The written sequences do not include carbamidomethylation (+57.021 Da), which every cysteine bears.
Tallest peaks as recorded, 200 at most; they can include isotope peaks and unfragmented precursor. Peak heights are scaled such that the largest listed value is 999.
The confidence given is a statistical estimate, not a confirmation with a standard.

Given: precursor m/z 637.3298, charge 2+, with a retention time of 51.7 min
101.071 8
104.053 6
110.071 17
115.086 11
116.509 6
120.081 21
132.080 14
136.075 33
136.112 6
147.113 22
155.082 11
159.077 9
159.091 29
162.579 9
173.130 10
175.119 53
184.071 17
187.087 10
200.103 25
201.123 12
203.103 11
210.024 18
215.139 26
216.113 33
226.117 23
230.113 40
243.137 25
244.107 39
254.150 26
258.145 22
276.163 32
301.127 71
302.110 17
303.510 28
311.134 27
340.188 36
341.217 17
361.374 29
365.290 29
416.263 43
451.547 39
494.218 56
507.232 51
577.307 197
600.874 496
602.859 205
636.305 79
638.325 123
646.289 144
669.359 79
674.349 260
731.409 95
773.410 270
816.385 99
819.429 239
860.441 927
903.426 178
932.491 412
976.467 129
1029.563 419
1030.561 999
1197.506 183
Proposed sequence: GWGLSVEELQR, 0.99
Modified residues: none
Calculated monoisotopic mass: 1272.6463 Da
Error: -0.9 ppm
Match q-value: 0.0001
Residues the ladder does not order: G1-W2, L9-Q10
Explained peaks: y1 175.119, y3 416.263, y5 674.349, y6 773.410, y7 860.441, y9 1030.561, b2 244.107, b3 301.127, a2 216.113, internal-LS-CO 173.130, internal-LS 201.123, internal-GLS 258.145, Imm-Q 101.071, Imm-W 159.091

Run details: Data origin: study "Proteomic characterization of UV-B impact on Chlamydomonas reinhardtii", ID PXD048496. Derived from Chlamydomonas reinhardtii. Recorded for this sample: material: cells, membrane-enriched pellet; treatment: UV-B; time: 16 h; medium: High Salt Medium. The digest was prepared with trypsin. The peptides were measured on Q Exactive HF.